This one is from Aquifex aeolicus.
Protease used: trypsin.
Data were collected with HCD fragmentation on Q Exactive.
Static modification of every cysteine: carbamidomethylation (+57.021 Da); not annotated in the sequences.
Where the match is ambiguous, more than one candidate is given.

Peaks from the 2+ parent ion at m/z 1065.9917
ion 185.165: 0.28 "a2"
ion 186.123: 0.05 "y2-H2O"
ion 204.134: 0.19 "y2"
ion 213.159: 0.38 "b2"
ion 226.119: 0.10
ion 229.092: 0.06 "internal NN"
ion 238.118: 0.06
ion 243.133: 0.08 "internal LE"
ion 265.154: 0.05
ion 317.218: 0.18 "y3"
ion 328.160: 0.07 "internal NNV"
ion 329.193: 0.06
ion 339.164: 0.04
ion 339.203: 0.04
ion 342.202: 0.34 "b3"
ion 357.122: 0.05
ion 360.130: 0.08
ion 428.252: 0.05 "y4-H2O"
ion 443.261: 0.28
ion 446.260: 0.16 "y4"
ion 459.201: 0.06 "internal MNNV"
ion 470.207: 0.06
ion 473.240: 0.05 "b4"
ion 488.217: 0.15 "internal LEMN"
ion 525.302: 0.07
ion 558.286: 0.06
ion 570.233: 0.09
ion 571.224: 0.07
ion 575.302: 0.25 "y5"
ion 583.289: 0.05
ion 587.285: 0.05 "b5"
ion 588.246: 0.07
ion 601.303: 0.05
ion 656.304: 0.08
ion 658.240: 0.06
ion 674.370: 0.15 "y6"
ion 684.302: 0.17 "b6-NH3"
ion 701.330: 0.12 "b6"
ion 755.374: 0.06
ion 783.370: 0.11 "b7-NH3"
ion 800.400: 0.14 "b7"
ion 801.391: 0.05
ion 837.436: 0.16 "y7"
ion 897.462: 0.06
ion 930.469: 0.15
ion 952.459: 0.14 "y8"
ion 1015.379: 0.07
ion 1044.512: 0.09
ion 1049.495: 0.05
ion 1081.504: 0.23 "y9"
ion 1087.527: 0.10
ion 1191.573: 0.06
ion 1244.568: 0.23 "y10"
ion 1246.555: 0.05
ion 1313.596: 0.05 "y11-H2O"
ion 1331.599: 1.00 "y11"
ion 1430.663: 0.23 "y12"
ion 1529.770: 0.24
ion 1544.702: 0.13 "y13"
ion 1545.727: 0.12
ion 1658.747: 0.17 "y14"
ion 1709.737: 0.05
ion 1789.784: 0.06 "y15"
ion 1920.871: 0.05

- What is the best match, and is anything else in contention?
  - VLEMNNVSYEDYVEELGK [90%]

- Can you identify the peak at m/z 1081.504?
  m/z 1081.504 represents y9, namely the last 9 residues (EDYVEELGK), charge 1+.

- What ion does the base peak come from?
  That's y11 at m/z 1331.599, in other words the last 11 residues (SYEDYVEELGK), charge 1+.